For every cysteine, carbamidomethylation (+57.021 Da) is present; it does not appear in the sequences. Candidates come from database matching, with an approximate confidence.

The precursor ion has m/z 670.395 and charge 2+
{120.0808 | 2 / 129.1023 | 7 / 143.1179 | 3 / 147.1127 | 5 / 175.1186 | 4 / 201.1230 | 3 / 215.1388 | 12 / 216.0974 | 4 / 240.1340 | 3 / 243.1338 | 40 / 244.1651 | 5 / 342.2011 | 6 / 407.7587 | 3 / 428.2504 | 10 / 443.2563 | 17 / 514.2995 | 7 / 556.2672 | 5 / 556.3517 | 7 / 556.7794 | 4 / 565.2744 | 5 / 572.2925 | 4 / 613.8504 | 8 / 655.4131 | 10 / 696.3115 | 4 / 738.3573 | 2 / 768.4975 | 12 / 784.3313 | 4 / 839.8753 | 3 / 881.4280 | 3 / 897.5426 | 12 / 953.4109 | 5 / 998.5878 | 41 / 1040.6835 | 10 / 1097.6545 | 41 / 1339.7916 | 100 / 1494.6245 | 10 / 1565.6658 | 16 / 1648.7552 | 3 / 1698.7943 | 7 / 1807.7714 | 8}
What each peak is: y1-H2O+ 129.1023; y1+ 147.1127; VT internal 201.1230; a2+ 215.1388; b2+ 243.1338; y2+ 244.1651; b3+ 342.2011; y4+ 428.2504; b5+ 572.2925; y11++ 613.8504; y6+ 655.4131; y7+ 768.4975; y8+ 897.5426; y9+ 998.5878; y10+ 1097.6545
Candidate: LEVTEIVKPSPK
Conf.: 99%
Mods: none | Chemical formula: C61H106N14O19 | Share of listed intensity explained: 47% | Cleavages seen: 9 of 11 | From protein: E3 ubiquitin-protein ligase RBBP6 (RBBP6, Q7Z6E9) | Residues: 1170-1181 | Organism: Homo sapiens | Order not shown by the fragments: V7-K8, P9-S10

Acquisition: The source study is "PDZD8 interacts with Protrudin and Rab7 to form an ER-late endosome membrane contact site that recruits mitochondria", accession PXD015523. The sample is from Homo sapiens. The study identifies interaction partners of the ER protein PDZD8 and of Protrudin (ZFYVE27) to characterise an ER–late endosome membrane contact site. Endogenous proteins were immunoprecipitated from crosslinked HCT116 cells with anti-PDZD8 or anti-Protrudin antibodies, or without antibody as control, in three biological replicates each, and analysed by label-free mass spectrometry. Sample details: strain: HCT116; material: cells; treatment: DSP crosslinking; extract: immunoprecipitation, on-bead tryptic digest. Digestion protease: trypsin. For these measurements the instrument was Q Exactive Plus. Processing: isotope clusters collapsed and converted to charge 1; other peaks left as measured.